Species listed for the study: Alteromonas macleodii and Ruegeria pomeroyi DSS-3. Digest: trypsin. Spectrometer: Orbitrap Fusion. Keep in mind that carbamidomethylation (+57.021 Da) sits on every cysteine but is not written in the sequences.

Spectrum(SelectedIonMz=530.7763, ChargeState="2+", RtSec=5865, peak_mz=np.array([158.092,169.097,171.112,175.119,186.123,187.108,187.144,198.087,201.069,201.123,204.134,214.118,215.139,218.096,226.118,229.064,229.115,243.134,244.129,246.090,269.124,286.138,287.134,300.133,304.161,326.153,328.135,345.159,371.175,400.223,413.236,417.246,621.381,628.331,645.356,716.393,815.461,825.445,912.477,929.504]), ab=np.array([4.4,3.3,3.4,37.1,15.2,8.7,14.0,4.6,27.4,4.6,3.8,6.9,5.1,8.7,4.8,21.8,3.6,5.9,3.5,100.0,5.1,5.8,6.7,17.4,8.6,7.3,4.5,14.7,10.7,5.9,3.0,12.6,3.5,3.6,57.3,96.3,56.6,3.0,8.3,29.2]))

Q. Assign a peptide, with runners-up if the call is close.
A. MNVADLLER (confident, 99%)

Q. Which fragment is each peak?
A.
- 175.119: y1
- 304.161: y2
- 417.246: y3
- 645.356: y5
- 716.393: y6
- 815.461: y7
- 929.504: y8
- 246.090: b2
- 345.159: b3
- 158.092: y1-17
- 287.134: y2-17
- 400.223: y3-17
- 628.331: y5-17
- 912.477: y8-17
- 229.064: b2-17
- 328.135: b3-17
- 218.096: a2
- 171.112: internal-VA
- 186.123: internal-NV-28
- 214.118: internal-NV
- 215.139: internal-LE-28
- 243.134: internal-LE
- 286.138: internal-VAD
- 413.236: internal-ADLL

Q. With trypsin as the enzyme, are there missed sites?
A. Count: 0.